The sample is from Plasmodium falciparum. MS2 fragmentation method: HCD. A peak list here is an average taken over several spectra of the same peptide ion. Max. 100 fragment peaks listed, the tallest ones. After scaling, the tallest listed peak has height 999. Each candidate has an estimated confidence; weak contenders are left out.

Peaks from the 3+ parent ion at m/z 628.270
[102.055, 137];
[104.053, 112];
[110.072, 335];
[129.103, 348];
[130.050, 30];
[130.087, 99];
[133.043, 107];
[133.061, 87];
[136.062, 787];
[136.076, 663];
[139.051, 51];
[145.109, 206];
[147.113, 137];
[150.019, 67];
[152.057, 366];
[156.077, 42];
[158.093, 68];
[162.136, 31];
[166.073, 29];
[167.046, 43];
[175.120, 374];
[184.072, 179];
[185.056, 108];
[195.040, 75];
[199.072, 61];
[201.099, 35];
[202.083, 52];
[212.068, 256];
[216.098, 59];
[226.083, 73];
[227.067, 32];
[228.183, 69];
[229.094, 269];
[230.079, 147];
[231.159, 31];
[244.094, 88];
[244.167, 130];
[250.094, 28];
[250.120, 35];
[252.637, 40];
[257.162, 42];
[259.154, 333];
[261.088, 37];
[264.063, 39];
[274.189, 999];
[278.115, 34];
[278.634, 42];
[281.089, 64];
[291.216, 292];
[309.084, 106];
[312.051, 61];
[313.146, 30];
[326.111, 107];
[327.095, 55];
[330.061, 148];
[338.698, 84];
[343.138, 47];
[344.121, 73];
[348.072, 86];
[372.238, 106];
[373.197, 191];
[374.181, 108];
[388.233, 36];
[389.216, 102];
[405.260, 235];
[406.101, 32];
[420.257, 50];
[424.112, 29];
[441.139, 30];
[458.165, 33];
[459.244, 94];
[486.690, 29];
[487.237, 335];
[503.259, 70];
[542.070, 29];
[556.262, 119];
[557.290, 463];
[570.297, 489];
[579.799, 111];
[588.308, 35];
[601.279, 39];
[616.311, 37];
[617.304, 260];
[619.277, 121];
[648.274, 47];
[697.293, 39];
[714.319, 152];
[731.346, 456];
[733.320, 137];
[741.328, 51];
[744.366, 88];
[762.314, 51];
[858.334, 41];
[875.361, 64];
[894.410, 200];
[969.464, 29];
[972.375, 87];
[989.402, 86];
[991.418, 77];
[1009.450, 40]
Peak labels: [(175.120, "y1"), (274.189, "y2"), (389.216, "y3"), (503.259, "y4"), (617.304, "y5"), (731.346, "y6"), (894.410, "y7"), (259.154, "b1"), (373.197, "b2"), (487.237, "b3"), (875.361, "b6"), (989.402, "b7"), (158.093, "y1-NH3"), (257.162, "y2-NH3"), (714.319, "y6-NH3"), (991.418, "y8-NH3"), (858.334, "b6-NH3"), (972.375, "b7-NH3"), (231.159, "a1"), (459.244, "a3"), (343.138, "internal NNN"), (344.121, "internal NND"), (458.165, "internal NNND"), (133.043, "C(cam) immonium"), (136.076, "Y immonium"), (145.109, "whole tag")]
Proposed peptide: [iTRAQ4plex]-NNNC[Carbamidomethyl]NNNYNNNDVR
Confidence: 99%
Elemental formula: C69[13C]3H111N28[15N]O29S
Calculated mass: 1881.7894 Da
Share of listed intensity explained: 39%